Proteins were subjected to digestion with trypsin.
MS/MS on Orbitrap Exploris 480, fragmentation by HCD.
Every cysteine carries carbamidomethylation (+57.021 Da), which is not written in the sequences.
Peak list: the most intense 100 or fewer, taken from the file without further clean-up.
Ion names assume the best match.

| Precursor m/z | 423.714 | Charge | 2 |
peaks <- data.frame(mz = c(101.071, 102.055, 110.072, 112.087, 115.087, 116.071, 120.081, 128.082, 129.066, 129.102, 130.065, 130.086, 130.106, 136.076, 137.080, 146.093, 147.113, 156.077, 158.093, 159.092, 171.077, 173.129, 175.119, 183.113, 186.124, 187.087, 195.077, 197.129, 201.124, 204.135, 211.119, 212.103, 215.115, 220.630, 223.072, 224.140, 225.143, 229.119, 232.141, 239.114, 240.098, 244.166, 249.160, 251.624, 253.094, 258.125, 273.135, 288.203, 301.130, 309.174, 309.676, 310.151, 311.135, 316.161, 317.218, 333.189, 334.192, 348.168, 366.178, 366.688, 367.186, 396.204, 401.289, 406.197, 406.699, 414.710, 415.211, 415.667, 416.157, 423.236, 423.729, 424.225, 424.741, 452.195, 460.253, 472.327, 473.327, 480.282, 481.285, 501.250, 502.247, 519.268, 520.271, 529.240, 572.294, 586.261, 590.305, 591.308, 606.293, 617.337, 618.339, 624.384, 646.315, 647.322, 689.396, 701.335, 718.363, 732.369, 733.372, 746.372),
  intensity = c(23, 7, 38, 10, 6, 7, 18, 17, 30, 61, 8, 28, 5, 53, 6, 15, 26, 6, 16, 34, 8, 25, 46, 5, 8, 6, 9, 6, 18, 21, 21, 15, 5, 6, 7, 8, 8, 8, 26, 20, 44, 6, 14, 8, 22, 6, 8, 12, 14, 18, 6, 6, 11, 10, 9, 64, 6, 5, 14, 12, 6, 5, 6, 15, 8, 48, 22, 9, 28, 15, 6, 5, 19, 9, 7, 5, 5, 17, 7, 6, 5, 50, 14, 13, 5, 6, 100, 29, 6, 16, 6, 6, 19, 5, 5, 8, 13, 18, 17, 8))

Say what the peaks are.
101.071 a1, 112.087 Imm-R-NH3, 158.093 y1-NH3, 159.092 Imm-W, 175.119 y1, 215.115 y2-NH3, 232.141 y2, 239.114 b2-H2O, 240.098 b2-NH3, 251.624 y4-NH3++, 310.151 b3-H2O, 311.135 b3-NH3, 316.161 y3-NH3, 333.189 y3, 334.192 y3 isotope, 414.710 precursor-H2O++, 415.211 precursor-H2O++ isotope, 502.247 y4-NH3, 519.268 y4, 520.271 y4 isotope, 572.294 y5-H2O, 590.305 y5, 591.308 y5 isotope, 701.335 y6-NH3, 718.363 y6

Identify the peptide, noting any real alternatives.
QQAWTGR, almost certain, 99%

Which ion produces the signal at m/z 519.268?
mz=519.268; ion=y4; description=the last 4 residues (WTGR), charge 1+

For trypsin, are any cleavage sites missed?
Count: 0.

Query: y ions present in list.
y1, y2, y3, y4, y5 and y6.